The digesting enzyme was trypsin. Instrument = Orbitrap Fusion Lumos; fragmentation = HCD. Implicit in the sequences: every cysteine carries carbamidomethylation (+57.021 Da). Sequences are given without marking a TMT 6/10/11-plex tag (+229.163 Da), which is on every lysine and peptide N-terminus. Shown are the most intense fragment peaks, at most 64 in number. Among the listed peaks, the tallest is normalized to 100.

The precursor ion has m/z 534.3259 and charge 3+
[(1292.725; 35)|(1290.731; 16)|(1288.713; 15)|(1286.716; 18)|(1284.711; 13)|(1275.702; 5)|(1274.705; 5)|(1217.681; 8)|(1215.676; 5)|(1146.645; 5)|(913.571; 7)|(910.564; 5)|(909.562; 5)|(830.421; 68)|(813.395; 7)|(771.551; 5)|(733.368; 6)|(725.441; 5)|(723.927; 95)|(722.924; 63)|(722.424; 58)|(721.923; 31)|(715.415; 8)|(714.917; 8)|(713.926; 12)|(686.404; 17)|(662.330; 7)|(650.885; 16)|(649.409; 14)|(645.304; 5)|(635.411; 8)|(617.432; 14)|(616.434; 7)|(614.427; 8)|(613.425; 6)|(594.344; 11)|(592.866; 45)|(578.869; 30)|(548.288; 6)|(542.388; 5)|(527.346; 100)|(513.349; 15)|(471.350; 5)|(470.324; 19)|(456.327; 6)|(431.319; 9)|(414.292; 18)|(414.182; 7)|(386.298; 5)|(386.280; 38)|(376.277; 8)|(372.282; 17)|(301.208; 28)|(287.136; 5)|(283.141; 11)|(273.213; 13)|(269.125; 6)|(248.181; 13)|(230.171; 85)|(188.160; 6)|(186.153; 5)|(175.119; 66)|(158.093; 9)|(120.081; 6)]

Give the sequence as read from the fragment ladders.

Precursor: m/z 534.3259; charge: 3+; neutral mass: 1599.956 Da.

The y ions, taken from the C-terminus, build up from water plus a proton (19.018):
y1 175.119: +156.101 = R
y? 548.288: +373.169 = a gap that this step does not resolve
y? 662.330: +114.042 = N
y? 733.368: +71.038 = A
y? 830.421: +97.053 = P
How far from the last y ion to MH+? 770.54 = a gap that this step does not resolve

The b-ion series, read from the N-terminus, with a start of 1.007 (one proton):
b1 301.208: +300.201 = A with the terminal +229.16
b2 414.292: +113.084 = L/I
b3 771.551: +357.259 = K(+229.16)

These steps get as far as ALKPAN[gap 373.169]R, leaving the gaps open. Any L could be I.

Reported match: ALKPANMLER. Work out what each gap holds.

MLE accounts for the 373.169 gap (calc. 373.167).
The peptide's calculated mass is 1599.954 Da.

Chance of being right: 99%
Peak annotations: 527.346: b6++, 230.171: cleaved tag, 830.421: y7, 175.119: y1, 592.866: b7++, 386.280: b3++, 301.208: b1, 470.324: b5++, 414.292: b2, 650.885: y9++, 649.409: b8++, 273.213: a1, 713.926: b9++, 283.141: PAN internal, 594.344: y8++, 158.093: y1-NH3, 414.182: PANM internal, 813.395: y7-NH3, 662.330: y5, 733.368: y6, 548.288: y4, 771.551: b3, 287.136: y2-NH3, 386.298: a2, 645.304: y5-NH3, 471.350: LK internal